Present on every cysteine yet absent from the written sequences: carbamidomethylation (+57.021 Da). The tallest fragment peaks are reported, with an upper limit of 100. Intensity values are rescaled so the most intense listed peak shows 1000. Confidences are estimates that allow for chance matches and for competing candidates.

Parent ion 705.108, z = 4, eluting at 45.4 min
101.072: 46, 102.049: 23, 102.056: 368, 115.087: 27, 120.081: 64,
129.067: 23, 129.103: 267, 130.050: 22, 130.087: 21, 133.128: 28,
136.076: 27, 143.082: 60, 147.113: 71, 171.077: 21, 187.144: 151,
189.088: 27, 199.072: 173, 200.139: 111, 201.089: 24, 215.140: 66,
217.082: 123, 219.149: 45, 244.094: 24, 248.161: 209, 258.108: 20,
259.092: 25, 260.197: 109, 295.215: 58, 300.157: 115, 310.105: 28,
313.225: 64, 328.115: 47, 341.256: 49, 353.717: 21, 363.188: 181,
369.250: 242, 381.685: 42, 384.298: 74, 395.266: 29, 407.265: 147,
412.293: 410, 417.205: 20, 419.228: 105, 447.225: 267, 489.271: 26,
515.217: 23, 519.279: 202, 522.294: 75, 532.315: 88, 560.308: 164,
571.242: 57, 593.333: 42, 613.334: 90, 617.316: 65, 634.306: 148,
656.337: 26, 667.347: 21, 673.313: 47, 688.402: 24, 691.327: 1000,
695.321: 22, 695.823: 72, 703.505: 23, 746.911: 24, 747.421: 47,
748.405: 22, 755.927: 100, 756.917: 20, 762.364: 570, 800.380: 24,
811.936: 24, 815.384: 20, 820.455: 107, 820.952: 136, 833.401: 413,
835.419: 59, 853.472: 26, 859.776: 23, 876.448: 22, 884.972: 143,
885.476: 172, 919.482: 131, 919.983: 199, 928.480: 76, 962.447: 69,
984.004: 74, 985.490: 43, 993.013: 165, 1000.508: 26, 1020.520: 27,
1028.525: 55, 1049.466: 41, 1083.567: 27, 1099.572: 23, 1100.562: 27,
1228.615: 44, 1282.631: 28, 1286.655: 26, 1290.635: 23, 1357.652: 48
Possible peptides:
- AKLVPSQEETKLSVEESEAAGDGVDTK | 99%
Elemental formula: C118H197N31O48
Share of listed intensity explained: 70%
Cleavages seen: 17 of 26
Protein: Nuclear autoantigenic sperm protein (NASP, P49321)
Location: 416-442
Measured neutral mass: 2816.403 Da
Order not shown by the fragments: A1-K2, P5-E8, E9-T10, K11-V14, G23-V24
Fragment matches: 147.11: y1; 248.16: y2; 363.19: y3; 519.28: y5; 634.31: y6; 691.33: y7; 762.36: y8; 381.69: y8 2+; 833.40: y9; 417.21: y9 2+; 962.45: y10; 1049.47: y11; 200.14: b2; 313.23: b3; 412.29: b4; 853.47: b8; 1083.57: b10; 755.93: b14 2+; 820.46: b15 2+; 884.97: b16 2+; 928.48: b17 2+; 993.01: b18 2+; 1028.53: b19 2+; 129.10: y1-H2O; 130.09: y1-NH3; 673.31: y7-H2O; 815.38: y9-H2O; 295.22: b3-H2O; 395.27: b4-NH3; 353.72: b7-H2O 2+; 747.42: b14-NH3 2+; 811.94: b15-NH3 2+; 876.45: b16-NH3 2+; 919.48: b17-H2O 2+; 919.98: b17-NH3 2+; 984.00: b18-H2O 2+; 384.30: a4; 115.09: internal AA-CO; 129.07: internal AG; 143.08: internal AA; 189.09: internal ES-CO; 199.07: internal ES-H2O; 201.09: internal EA; 217.08: internal ES; 244.09: internal AGD; 258.11: internal QE; 259.09: internal EE; 341.26: internal KLV; 101.07: Imm-Q; 102.06: Imm-E; 820.95: b15 2+ iso1; 885.48: b16 2+ iso1

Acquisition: Organism of origin: Homo sapiens. Recorded for this sample: extract: whole proteome; method: triplex SILAC (light/medium/heavy), basic reversed-phase fractionation, Q Exactive; silac mix: light DMSO, medium lenalidomide 1 uM, heavy lenalidomide 10 uM; fraction: 12. Protease: trypsin. Fragmentation used: HCD.